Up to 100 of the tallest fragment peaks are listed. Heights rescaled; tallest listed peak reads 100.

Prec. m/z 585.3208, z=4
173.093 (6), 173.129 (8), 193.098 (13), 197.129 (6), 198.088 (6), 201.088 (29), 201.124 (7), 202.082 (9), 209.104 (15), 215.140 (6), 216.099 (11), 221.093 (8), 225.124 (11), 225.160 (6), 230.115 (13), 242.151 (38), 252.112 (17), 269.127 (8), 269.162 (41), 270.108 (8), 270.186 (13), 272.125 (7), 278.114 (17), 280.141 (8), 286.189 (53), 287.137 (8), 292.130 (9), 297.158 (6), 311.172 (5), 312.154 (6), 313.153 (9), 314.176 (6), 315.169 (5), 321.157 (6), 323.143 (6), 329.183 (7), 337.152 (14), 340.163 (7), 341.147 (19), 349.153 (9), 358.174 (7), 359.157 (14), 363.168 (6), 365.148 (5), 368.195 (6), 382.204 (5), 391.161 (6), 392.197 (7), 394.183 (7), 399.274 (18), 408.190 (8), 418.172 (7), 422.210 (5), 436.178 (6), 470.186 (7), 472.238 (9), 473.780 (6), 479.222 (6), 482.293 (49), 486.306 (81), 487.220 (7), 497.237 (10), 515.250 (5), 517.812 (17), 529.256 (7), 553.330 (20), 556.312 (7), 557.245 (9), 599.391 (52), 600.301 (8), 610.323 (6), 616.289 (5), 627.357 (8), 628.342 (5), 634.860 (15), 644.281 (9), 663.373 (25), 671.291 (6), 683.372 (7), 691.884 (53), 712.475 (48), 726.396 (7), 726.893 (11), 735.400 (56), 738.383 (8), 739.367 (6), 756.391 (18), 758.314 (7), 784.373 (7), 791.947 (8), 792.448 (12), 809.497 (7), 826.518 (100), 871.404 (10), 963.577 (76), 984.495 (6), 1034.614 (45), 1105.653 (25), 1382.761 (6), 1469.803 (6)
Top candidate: GVIQSAAELSGGYAAHNLLSLPR[Methyl], probability 0.90
Share of listed intensity explained: 80%
Bonds covered: 16 of 22
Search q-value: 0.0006
Measured neutral mass: 2337.254 Da
Peak labels:
173.093 → internal AE-CO
173.129 → internal LS-CO
193.098 → internal GY-CO
198.088 → internal QS-H2O
201.088 → internal AE
201.124 → internal LS
202.082 → internal SGG
209.104 → internal AH
216.099 → internal QS
221.093 → internal GY
230.115 → internal SAA
242.151 → internal IQ
252.112 → internal HN
269.127 → internal QSA-H2O
269.162 → y(2)-NH3
270.186 → b(3)
272.125 → internal AAE
278.114 → internal GGY
280.141 → internal AAH
286.189 → y(2)
287.137 → internal QSA
292.130 → internal GYA
311.172 → internal IQS-H2O
315.169 → internal LSGG
329.183 → internal IQS
349.153 → internal GGYA
358.174 → internal QSAA
359.157 → internal SAAE
363.168 → internal GYAA
365.148 → internal SGGY
394.183 → internal AAHN
399.274 → y(3)
473.780 → y(8)-NH3^2
482.293 → y(8)^2
486.306 → y(4)
517.812 → y(9)^2
553.330 → y(10)^2
556.312 → b(6)
599.391 → y(5)
610.323 → b(7)-NH3
634.860 → y(11)^2
663.373 → y(12)^2
683.372 → y(13)-NH3^2
691.884 → y(13)^2
712.475 → y(6)
726.396 → y(14)-H2O^2
726.893 → y(14)-NH3^2
735.400 → y(14)^2
738.383 → b(8)-H2O
739.367 → b(8)-NH3
756.391 → b(8)
791.947 → y(15)^2
792.448 → y(15)^2 iso1
809.497 → y(7)-NH3
826.518 → y(7)
963.577 → y(8)
1034.614 → y(9)
1105.653 → y(10)
1382.761 → y(13)
1469.803 → y(14)

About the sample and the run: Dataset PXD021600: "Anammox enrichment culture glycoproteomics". Organisms in this study: Candidatus Kuenenia stuttgartensis and Candidatus Brocadia sapporoensis. Recorded for this sample: material: enrichment culture biomass. The proteins were cleaved with trypsin. Spectra were recorded on Q Exactive using HCD fragmentation.